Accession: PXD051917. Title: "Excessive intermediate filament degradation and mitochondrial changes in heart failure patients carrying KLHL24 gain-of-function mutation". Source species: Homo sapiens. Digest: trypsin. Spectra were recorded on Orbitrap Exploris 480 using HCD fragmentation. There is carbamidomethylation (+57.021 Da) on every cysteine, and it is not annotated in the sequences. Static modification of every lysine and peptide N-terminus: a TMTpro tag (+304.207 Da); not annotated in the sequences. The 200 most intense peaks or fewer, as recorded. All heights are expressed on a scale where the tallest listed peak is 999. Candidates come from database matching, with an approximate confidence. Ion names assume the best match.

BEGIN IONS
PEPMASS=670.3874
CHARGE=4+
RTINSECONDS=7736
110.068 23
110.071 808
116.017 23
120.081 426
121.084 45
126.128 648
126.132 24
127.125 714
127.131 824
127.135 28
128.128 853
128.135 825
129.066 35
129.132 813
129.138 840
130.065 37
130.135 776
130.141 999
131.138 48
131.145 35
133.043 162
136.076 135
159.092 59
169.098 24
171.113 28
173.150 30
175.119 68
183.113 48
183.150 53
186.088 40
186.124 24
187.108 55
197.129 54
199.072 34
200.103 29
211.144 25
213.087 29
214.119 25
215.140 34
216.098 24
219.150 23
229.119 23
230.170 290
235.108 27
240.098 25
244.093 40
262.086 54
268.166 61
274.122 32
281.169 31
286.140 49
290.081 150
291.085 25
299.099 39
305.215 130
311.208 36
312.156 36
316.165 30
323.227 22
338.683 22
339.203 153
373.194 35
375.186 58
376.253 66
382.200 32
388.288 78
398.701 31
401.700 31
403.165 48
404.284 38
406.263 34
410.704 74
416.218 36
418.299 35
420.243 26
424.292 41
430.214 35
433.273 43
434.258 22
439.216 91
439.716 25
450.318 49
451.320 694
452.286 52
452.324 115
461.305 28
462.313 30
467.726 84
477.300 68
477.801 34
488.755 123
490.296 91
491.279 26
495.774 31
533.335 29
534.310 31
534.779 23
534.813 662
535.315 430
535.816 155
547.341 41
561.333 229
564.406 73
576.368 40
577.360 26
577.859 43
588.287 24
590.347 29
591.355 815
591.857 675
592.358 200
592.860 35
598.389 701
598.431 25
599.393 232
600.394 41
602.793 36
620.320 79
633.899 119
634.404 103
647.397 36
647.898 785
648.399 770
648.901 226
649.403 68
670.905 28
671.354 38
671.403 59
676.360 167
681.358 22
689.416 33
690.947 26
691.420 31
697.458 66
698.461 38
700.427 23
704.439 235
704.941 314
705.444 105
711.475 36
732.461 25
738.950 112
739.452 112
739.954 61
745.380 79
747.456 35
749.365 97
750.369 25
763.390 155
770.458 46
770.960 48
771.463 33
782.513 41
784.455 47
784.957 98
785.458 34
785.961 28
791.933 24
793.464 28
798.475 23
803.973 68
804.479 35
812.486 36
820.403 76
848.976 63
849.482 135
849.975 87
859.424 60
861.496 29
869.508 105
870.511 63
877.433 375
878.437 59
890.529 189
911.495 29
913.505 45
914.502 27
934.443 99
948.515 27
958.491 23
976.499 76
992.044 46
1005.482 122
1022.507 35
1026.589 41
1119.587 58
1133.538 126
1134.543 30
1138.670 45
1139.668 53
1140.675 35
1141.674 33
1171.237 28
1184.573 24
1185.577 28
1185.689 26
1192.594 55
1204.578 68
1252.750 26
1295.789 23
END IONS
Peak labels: imm F (120.081) | imm F iso1 (121.084) | tag reporter (126.128) | tag reporter (126.132) | tag reporter (127.125) | tag reporter (127.131) | tag reporter (127.135) | tag reporter (128.128) | tag reporter (128.135) | tag reporter (129.132) | tag reporter (129.138) | tag reporter (130.135) | tag reporter (130.141) | tag reporter (131.138) | tag reporter (131.145) | imm C(cam) (133.043) | int. IGD (286.140) | cleaved tag (305.215) | int. ICE (403.165) | b1 (406.263) | y1 (451.320) | y1 iso1 (452.324) | b3^2+ (477.300) | b3^2+ iso1 (477.801) | b4^2+ (534.813) | b4^2+ iso1 (535.315) | b4^2+ iso2 (535.816) | b5^2+ (591.355) | b5^2+ iso1 (591.857) | b5^2+ iso2 (592.358) | b5^2+ iso3 (592.860) | y2 (598.389) | y2 iso1 (599.393) | y2 iso2 (600.394) | b6^2+ (647.898) | b6^2+ iso1 (648.399) | b6^2+ iso2 (648.901) | b6^2+ iso3 (649.403) | y3 (697.458) | y3 iso1 (698.461) | b7^2+ (704.439) | b7^2+ iso1 (704.941) | b7^2+ iso2 (705.444) | b8^2+ (784.455) | y4 (812.486) | b9^2+ (848.976) | y5 (869.508) | y5 iso1 (870.511)
Best hit: TKDDIIICEIGDVFK (0.99)
Modified residues: only the fixed ones
Theoretical neutral mass: 2677.5182 Da
Precursor error: +0.8 ppm
Cleavages seen: 13 of 14
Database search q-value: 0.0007
Source protein: Sorting and assembly machinery component 50 homolog (SAMM50, Q9Y512)
Location: 58-72
Organism: Homo sapiens
Measured neutral mass: 2677.520 Da
Residues whose order the peaks leave open: K2-D3